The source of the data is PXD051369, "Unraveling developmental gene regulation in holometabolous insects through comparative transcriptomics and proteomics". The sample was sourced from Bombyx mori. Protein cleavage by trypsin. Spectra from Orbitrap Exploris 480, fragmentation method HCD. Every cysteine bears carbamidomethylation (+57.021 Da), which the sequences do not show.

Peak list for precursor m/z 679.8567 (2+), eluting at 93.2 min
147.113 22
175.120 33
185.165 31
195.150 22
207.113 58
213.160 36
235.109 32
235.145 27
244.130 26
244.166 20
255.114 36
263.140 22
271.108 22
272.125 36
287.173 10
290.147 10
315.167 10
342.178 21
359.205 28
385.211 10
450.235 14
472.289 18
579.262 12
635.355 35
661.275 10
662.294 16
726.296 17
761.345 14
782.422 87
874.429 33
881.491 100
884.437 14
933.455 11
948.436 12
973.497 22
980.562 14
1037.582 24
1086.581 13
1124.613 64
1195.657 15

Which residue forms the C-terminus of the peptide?
Arginine (R).

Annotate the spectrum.
175.120 [y1 +R], 359.205 [y3 +PS], 472.289 [y4 +L], 635.355 [y5 +Y], 782.422 [y6 +F], 881.491 [y7 +V], 980.562 [y8 +V], 1037.582 [y9 +G], 1124.613 [y10 +S], 1195.657 [y11 +A], 235.109 [b2 +YA], 342.178 [y3-NH3], 207.113 [a2], 244.130 [int SGV], 315.167 [int ASGV]

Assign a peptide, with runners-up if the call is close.
YASGVVFYLPSR
Assignment confidence: near certain

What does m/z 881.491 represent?
Peak m/z 881.491 -> y7: the last 7 residues (VFYLPSR), charge 1+.

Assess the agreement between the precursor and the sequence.
The calculated m/z equals 679.8588; accordingly, the error equals -3.1 ppm.